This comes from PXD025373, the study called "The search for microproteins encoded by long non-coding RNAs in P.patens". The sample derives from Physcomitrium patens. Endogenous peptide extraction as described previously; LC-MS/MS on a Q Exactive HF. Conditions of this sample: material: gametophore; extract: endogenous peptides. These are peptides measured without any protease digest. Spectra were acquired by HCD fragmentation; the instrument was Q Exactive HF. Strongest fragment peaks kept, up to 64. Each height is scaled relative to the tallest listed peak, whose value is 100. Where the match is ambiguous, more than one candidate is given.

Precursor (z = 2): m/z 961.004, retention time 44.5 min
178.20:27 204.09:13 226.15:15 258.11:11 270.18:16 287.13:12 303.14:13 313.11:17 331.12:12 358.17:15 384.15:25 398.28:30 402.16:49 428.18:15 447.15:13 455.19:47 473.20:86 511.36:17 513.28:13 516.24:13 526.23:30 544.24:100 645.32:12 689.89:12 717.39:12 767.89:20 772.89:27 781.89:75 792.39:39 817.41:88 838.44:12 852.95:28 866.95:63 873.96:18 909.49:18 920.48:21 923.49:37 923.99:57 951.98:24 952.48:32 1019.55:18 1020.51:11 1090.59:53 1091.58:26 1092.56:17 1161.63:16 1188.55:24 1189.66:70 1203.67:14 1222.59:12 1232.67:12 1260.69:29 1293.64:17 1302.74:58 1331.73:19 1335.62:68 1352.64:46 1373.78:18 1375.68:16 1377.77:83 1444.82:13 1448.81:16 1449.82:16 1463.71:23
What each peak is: 1377.77 = y14, 1448.81 = y15 +A, 331.12 = b4, 402.16 = b5 +A, 473.20 = b6 +A, 544.24 = b7 +A, 1188.55 = b14, 1335.62 = b15 +F, 1463.71 = b16 +K, 781.89 = b17++ +V, 817.41 = b18++ +A, 866.95 = b19++ +V, 923.49 = b20++ +L, 270.18 = y3-H2O, 313.11 = b4-H2O, 384.15 = b5-H2O, 455.19 = b6-H2O, 526.23 = b7-H2O, 772.89 = b17-H2O++, 516.24 = a7, 952.48 = precursor-NH3++, 226.15 = int PK, 287.13 = int ASGA, 398.28 = int KVAV, 923.99 = b20++ isotope, 1449.82 = y15 isotope
ID: DASGAAAPKSGSSTFKVAVLG, 99%
Chemical formula: C83H137N23O29
Calculated mass: 1919.9953 Da
Intensity explained: 56%
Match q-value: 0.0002
Source protein: malate dehydrogenase (PHYPA_018230, A0A2K1JH02)
Protein positions: 82-102
Precursor neutral mass: 1919.993 Da